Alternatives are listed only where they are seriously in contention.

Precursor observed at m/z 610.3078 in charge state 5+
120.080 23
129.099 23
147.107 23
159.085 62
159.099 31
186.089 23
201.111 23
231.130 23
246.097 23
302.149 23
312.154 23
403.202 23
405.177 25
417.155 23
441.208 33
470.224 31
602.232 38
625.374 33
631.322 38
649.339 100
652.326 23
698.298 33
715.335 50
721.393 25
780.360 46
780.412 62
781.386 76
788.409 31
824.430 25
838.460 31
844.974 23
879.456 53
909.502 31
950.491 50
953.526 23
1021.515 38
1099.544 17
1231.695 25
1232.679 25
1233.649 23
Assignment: NAATEDLWESLENASGKPIAAVMNTWTK [90%]
Mods: none
Molecular formula: C133H207N35O45S
Monoisotopic mass: 3046.4706 Da
Cleavages seen: 8 of 27
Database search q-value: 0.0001
Taxon: Homo sapiens
Measured neutral mass: 3046.503 Da
Stretches of unproven order: N1-A2, A3-D6, W8-I19, N24-K28
Marked peaks: 649.34 -> y5, 780.36 -> y6, 879.46 -> y7, 950.49 -> y8, 1021.52 -> y9, 186.09 -> b2, 602.23 -> b6, 715.34 -> b7, 231.13 -> y2-NH3, 631.32 -> y5-H2O, 698.30 -> b7-NH3

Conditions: Organism of origin: Homo sapiens. The sample: strain: 414C2 induced pluripotent stem cell line; material: cells. Cleavage enzyme: trypsin. MS/MS acquired on TripleTOF 5600.